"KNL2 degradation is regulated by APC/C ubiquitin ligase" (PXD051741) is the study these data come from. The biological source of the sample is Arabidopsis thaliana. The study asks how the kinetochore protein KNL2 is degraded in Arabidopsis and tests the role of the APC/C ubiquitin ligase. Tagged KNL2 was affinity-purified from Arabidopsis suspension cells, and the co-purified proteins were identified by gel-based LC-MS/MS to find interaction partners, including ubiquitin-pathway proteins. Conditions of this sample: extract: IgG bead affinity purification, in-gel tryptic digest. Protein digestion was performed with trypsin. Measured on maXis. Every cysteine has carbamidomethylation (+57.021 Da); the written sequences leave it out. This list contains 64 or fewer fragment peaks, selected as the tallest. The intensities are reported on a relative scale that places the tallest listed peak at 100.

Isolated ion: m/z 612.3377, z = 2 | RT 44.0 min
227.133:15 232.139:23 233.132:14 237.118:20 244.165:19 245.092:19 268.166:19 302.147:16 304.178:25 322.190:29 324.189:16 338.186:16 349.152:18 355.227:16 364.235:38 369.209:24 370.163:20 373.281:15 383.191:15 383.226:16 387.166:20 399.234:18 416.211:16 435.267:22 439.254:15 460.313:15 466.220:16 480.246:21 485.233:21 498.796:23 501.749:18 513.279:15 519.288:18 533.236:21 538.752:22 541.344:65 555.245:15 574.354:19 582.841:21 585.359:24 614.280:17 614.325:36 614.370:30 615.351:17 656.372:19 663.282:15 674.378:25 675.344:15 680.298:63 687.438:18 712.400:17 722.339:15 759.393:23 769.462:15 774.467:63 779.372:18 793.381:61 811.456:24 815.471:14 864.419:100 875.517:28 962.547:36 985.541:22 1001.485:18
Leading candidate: FNSTSLNSLLK, almost certain, 99%
Precursor error: +4.2 ppm
Bond coverage: 7 of 10
Residues the ladder does not order: F1-N2, L9-K11
Annotated peaks: b2-NH3+ 245.092; b3+ 349.152; y3+ 373.281; y4+ 460.313; y5+ 574.354; y6+ 687.438; y7+ 774.467; y8+ 875.517; y9+ 962.547